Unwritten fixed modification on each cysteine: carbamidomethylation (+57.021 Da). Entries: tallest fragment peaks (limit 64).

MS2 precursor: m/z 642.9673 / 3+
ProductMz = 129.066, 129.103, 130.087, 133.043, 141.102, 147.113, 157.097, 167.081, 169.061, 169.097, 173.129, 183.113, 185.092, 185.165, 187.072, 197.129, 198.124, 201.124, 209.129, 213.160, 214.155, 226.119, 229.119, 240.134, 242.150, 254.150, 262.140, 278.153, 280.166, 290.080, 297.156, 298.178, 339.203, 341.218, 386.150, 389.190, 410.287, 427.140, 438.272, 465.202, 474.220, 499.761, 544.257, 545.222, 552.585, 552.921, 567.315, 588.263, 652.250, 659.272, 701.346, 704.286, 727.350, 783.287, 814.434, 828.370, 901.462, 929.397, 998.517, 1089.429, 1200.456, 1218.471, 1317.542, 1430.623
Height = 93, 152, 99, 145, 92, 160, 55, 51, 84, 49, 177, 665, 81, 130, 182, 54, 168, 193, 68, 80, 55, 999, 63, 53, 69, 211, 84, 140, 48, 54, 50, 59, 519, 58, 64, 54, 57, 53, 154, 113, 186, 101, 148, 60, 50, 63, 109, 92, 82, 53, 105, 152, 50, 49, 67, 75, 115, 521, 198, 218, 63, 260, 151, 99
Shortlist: {"LSAPQLVECPQCHEMK": 0.99}
Mods: only the fixed ones
Error: +0.2 ppm
Neutral mass: 1925.880 Da
Marked peaks: 147.113 -> y1+, 278.153 -> y2+, 544.257 -> y4+, 704.286 -> y5+, 929.397 -> y7+, 465.202 -> y7++, 1089.429 -> y8+, 545.222 -> y8++, 1218.471 -> y9+, 1317.542 -> y10+, 659.272 -> y10++, 1430.623 -> y11+, 828.370 -> y13++, 552.585 -> y13+++, 201.124 -> b2+, 129.103 -> y1-H2O+, 130.087 -> y1-NH3+, 389.190 -> y3-H2O+, 1200.456 -> y9-H2O+, 183.113 -> b2-H2O+, 254.150 -> b3-H2O+, 173.129 -> a2+, 141.102 -> AP-CO internal, 169.097 -> AP internal, 185.165 -> LV-CO internal, 198.124 -> PQ-CO internal, 213.160 -> LV internal, 214.155 -> QL-CO internal, 226.119 -> PQ internal, 229.119 -> VE internal, 242.150 -> QL internal, 290.080 -> EC internal, 297.156 -> APQ internal, 339.203 -> PQL internal, 341.218 -> QLV internal, 386.150 -> CPQ internal, 427.140 -> CHE internal, 438.272 -> PQLV internal, 567.315 -> PQLVE internal, 652.250 -> PQCHE internal, 727.350 -> PQLVEC internal, 783.287 -> PQCHEM internal, 133.043 -> imm(C(cam)), 552.921 -> y13+++ 13C

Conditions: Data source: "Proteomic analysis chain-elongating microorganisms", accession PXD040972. Sample conditions: organism: Clostridium kluyveri-dominated enrichment culture; material: cell pellet; medium: mineral medium. Proteolysis was carried out with trypsin. Spectra were acquired by HCD fragmentation; the instrument was Q Exactive.